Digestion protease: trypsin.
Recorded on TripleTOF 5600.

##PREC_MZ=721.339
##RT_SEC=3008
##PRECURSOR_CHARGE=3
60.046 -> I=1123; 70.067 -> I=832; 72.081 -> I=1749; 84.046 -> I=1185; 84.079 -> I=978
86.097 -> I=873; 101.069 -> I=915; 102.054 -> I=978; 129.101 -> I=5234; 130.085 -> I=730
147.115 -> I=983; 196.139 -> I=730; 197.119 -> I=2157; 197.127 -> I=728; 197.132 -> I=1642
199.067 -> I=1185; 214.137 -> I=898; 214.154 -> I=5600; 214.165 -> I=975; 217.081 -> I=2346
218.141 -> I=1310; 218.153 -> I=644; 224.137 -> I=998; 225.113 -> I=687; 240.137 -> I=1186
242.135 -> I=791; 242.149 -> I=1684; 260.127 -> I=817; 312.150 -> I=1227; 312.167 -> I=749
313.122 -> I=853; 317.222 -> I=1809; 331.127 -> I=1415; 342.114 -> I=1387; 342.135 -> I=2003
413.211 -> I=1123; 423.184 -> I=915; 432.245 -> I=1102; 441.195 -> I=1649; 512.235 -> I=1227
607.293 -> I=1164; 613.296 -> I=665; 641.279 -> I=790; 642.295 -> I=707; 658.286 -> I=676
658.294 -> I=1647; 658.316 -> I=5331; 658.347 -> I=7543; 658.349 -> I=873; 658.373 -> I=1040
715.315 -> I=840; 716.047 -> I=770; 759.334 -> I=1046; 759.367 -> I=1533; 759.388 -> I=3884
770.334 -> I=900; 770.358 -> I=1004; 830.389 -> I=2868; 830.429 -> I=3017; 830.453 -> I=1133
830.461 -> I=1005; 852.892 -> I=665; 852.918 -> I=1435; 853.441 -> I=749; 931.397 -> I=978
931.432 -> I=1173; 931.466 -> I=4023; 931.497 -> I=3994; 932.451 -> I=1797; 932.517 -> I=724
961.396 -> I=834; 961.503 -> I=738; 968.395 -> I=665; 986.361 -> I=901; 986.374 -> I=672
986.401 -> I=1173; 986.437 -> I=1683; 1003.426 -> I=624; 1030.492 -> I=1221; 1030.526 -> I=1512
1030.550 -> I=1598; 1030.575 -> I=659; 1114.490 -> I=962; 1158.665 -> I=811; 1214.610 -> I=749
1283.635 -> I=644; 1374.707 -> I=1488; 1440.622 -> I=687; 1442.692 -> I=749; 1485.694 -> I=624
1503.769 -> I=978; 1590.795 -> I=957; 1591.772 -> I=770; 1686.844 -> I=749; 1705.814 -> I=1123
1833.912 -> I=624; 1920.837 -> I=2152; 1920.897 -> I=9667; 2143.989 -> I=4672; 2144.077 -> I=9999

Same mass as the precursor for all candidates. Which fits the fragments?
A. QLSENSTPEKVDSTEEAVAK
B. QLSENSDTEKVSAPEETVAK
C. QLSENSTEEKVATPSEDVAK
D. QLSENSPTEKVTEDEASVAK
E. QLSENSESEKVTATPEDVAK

Chosen: E (QLSENSESEKVTATPEDVAK). Tally of matched b and y ions: 11 for A, 12 for B, 10 for C, 11 for D and 17 for E.

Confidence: confident, 99%
Ions assigned: 147.115 (y1), 218.153 (y2), 317.222 (y3), 432.245 (y4), 658.347 (y6), 759.388 (y7), 830.429 (y8), 931.466 (y9), 1030.550 (y10), 1158.665 (y11), 1374.707 (y13), 1503.769 (y14), 1590.795 (y15), 852.918 (y16^2), 1833.912 (y17), 1920.897 (y18), 242.149 (b2), 129.101 (y1-H2O), 130.085 (y1-NH3), 1485.694 (y14-H2O), 1686.844 (y16-H2O), 224.137 (b2-H2O), 312.150 (b3-NH3), 441.195 (b4-NH3), 641.279 (b6-H2O), 642.295 (b6-NH3), 770.334 (b7-H2O), 986.401 (b9-H2O), 1114.490 (b10-H2O), 607.293 (b11-H2O^2), 658.294 (b12-NH3^2), 101.069 (a1), 214.154 (a2), 217.081 (internal-SE), 331.127 (internal-SEN), 342.135 (internal-PED), 512.235 (internal-PEDVA), 60.046 (immonium S), 70.067 (immonium P), 72.081 (immonium V), 84.046 (immonium E-H2O), 84.079 (immonium K-NH3), 86.097 (immonium L/I), 102.054 (immonium E)